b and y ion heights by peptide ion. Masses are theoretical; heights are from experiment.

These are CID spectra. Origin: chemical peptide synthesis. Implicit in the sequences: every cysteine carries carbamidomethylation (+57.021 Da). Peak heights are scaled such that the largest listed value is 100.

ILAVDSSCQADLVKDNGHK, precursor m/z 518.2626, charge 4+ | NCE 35
147.11 1 y1
171.10 4 y3^2
227.18 17 b2
228.12 6 y4^2
233.46 1 y6^3
266.48 1 y7^3
284.17 2 y2
298.21 4 b3
304.18 2 y8^3
341.19 2 y3
342.52 1 y9^3
366.20 1 y10^3
397.28 4 b4
399.22 4 y7^2
455.24 11 y4
455.76 11 y8^2
462.23 15 y12^3
491.24 13 y13^3
513.27 1 y9^2
548.79 11 y10^2
558.59 4 y15^3
570.26 3 y5
591.61 11 y16^3
599.34 5 b6
612.82 64 y11^2
615.29 100 y17^3
652.99 12 y18^3
686.37 8 b7
692.84 32 y12^2
698.36 3 y6
736.35 10 y13^2
750.89 2 b14^2
779.87 4 y14^2
797.43 1 y7
808.40 4 b15^2
837.38 23 y15^2
846.40 1 b8
865.42 1 b16^2
886.92 1 y16^2
910.51 1 y8
922.43 1 y17^2
974.46 1 b9
1273.61 1 b12

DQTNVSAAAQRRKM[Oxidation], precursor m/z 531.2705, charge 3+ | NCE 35
166.05 1 y1
244.09 16 b2
294.15 1 y2
303.68 1 y4^2
345.14 3 b3
367.71 1 y5^2
403.23 1 y6^2
438.75 3 y7^2
450.25 1 y3
459.18 2 b4
474.26 4 y8^2
517.78 16 y9^2
558.25 4 b5
567.31 12 y10^2
606.35 1 y4
624.34 43 y11^2
645.28 1 b6
674.86 100 y12^2
713.88 1 b13^2
716.32 1 b7
787.36 1 b8
805.45 1 y6
858.40 1 b9

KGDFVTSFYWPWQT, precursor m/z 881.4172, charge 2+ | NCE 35
248.12 1 y2
301.15 1 b3
368.19 1 b7^2
434.20 2 y3
441.72 1 b8^2
448.22 1 b4
523.25 1 b9^2
531.26 53 y4
547.29 5 b5
648.34 5 b6
664.82 2 b11^2
717.34 26 y5
735.37 6 b7
757.86 2 b12^2
882.44 1 b8
1027.47 4 y7
1045.50 31 b9
1114.50 3 y8
1215.55 3 y9
1231.58 100 b10
1314.62 1 y10
1328.63 2 b11
1461.68 1 y11
1514.71 9 b12
1576.71 1 y12
1633.73 1 y13
1642.77 1 b13

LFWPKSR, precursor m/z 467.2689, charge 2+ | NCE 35
175.12 6 y1
244.15 2 y4^2
261.16 19 b2
262.15 5 y2
336.70 2 b5^2
337.19 92 y5^2
380.21 1 b6^2
390.25 10 y3
410.73 20 y6^2
447.24 16 b3
487.30 100 y4
544.29 4 b4
672.39 2 b5
673.38 57 y5
759.42 4 b6
820.45 2 y6

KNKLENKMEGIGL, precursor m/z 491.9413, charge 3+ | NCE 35
186.12 1 b3^2
189.12 30 y2
242.67 1 b4^2
243.15 2 b2
302.21 1 y3
307.19 1 b5^2
359.23 2 y4
364.21 1 b6^2
371.24 2 b3
374.21 1 y7^2
428.26 5 b7^2
431.23 2 y8^2
484.32 5 b4
493.78 1 b8^2
495.75 1 y9^2
552.29 1 y10^2
558.30 15 b9^2
586.81 13 b10^2
613.37 4 b5
616.34 6 y11^2
619.31 2 y6
643.35 100 b11^2
671.86 79 b12^2
673.36 44 y12^2
727.41 2 b6
747.41 2 y7
855.50 2 b7
861.45 3 y8
986.55 1 b8
990.49 1 y9
1103.58 1 y10
1115.59 1 b9
1172.61 1 b10
1231.67 1 y11

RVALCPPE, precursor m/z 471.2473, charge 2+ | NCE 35
148.06 1 y1
245.11 5 y2
256.18 1 b2
300.67 1 b5^2
327.21 2 b3
342.17 96 y3
349.19 4 b6^2
397.72 4 b7^2
440.30 15 b4
502.20 11 y4
600.33 100 b5
615.28 1 y5
686.32 1 y6
697.38 4 b6
785.39 1 y7
794.43 1 b7

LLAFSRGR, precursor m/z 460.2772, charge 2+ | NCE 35
175.12 20 y1
227.18 85 b2
232.14 20 y2
238.14 2 y4^2
298.21 28 b3
311.67 27 y5^2
344.71 6 b6^2
347.19 100 y6^2
373.22 2 b7^2
388.24 8 y3
403.74 96 y7^2
445.28 31 b4
475.27 25 y4
532.31 2 b5
622.34 36 y5
688.41 16 b6
693.38 88 y6
745.44 29 b7
806.46 8 y7

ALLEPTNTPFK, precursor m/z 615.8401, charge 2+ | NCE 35
185.13 3 b2
294.18 1 y2
298.21 11 b3
354.19 1 y6^2
391.23 5 y3
402.72 11 y7^2
427.26 27 b4
467.24 1 y8^2
492.28 3 y4
523.78 26 y9^2
524.31 26 b5
580.32 2 y10^2
625.36 1 b6
707.37 1 y6
739.40 2 b7
804.43 100 y7
840.45 4 b8
933.47 24 y8
937.50 1 b9
1046.55 13 y9
1084.57 1 b10

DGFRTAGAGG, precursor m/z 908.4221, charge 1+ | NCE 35
261.12 1 y4
320.12 1 b3
332.16 1 y5
433.20 1 y6
476.23 2 b4
577.27 1 b5
589.31 1 y7
648.31 1 b6
705.33 1 b7
736.37 1 y8
776.37 1 b8
793.40 100 y9
833.39 1 b9

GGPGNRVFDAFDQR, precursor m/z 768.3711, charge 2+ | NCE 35
269.12 2 b4
303.18 63 y2
319.67 1 b7^2
383.17 1 b5
393.21 1 b8^2
418.20 1 y3
486.24 1 b10^2
499.24 1 y8^2
539.27 2 b6
559.77 1 b11^2
565.27 1 y4
577.29 1 y9^2
617.29 1 b12^2
636.31 67 y5
638.34 5 b7
662.82 1 y11^2
681.32 1 b13^2
711.35 2 y12^2
751.34 15 y6
785.41 3 b8
898.41 2 y7
900.43 80 b9
971.47 2 b10
997.47 3 y8
1118.54 3 b11
1153.57 1 y9
1233.56 100 b12
1267.62 1 y10
1324.64 1 y11
1361.62 3 b13